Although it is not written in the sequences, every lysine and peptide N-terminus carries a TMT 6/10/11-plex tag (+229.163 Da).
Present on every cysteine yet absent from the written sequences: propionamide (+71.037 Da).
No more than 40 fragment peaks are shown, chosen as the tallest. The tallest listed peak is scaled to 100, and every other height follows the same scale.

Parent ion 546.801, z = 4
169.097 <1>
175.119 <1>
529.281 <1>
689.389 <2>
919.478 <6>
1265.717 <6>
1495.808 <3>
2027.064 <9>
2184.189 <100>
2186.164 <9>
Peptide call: IKETYGDTEAICRR
How sure: 60%
Not ruled out: other (prob. 40%)
Fragment matches: 175.12 -> y1, 689.39 -> y5, 919.48 -> y7, 1265.72 -> b7, 1495.81 -> b9, 2184.19 -> precursor

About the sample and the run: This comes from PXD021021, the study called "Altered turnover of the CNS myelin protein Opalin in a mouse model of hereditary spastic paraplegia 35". Species: Mus musculus. Sample conditions: material: brain myelin; mixed conditions: wild type and FA2H knockout at 6, 13 and 17 months. Protease used: trypsin. Spectra from LTQ Orbitrap Velos. Processing: isotope clusters collapsed and converted to charge 1; other peaks left as measured.